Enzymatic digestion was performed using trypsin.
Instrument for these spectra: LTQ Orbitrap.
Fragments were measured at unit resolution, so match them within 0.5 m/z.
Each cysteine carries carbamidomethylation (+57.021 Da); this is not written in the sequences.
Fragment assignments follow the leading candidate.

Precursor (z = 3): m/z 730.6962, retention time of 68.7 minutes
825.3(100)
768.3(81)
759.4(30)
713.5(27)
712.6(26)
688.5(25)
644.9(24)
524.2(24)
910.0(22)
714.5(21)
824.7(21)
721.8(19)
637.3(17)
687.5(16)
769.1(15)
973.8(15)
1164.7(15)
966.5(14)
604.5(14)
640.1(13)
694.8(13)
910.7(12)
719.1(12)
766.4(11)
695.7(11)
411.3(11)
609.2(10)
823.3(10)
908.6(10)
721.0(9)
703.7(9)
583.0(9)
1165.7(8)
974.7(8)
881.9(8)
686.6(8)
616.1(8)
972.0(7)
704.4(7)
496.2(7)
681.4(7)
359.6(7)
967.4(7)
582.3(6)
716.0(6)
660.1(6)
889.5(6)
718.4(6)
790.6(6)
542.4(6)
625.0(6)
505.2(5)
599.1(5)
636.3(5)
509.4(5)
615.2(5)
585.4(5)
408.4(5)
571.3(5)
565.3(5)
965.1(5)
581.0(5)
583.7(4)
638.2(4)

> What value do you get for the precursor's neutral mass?
The calculation (m/z − 1.00728) × 3 returns 2189.067 Da.

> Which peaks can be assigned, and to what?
[(825.3, "y14++"), (768.3, "y13++"), (759.4, "y13-H2O++"), (688.5, "b12++"), (644.9, "y17+++"), (524.2, "b5-H2O+"), (910.0, "y16++"), (637.3, "b6-H2O+"), (966.5, "y17++"), (604.5, "y10++"), (640.1, "y11++"), (766.4, "b7-H2O+"), (411.3, "b4-H2O+"), (703.7, "y12++"), (881.9, "y15++"), (718.4, "y6+"), (542.4, "b5+"), (408.4, "y7++"), (638.2, "b6-H2O+ isotope")]

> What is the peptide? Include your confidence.
EELGLIEQAYDNPHEALSR(+6.02) (99%)

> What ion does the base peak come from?
The ion y14++ accounts for m/z 825.3: the last 14 residues (IEQAYDNPHEALSR), charge 2+.